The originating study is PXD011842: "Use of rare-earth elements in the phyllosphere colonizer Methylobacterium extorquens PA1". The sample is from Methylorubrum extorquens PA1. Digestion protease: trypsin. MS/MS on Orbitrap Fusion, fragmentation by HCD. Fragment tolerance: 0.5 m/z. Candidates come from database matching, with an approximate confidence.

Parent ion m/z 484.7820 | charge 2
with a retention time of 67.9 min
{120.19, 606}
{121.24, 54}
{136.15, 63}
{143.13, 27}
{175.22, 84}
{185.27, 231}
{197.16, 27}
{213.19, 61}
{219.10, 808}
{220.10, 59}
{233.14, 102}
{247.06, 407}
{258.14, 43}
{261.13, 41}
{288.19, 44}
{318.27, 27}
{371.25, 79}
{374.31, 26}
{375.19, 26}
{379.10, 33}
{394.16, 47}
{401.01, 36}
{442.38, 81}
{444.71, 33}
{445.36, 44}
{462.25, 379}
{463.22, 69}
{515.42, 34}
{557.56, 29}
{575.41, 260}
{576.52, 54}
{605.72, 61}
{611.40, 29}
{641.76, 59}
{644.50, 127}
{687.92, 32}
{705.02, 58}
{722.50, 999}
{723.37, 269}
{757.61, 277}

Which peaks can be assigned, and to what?
175.22 is y1, 288.19 is y2, 375.19 is y3, 462.25 is y4, 575.41 is y5, 722.50 is y6, 247.06 is b2, 394.16 is b3, 445.36 is y4-NH3, 219.10 is a2, 463.22 is y4 isotope, 576.52 is y5 isotope, 723.37 is y6 isotope

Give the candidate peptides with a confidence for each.
FVFLSSIR (99%)

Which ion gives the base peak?
The m/z 722.50 peak is y6, meaning the last 6 residues (FLSSIR), charge 1+.

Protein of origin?
NAD-dependent epimerase/dehydratase family protein (KEC54_11630, A0AAX3WMS8), residues 109 to 116 (shared; other genes: 2).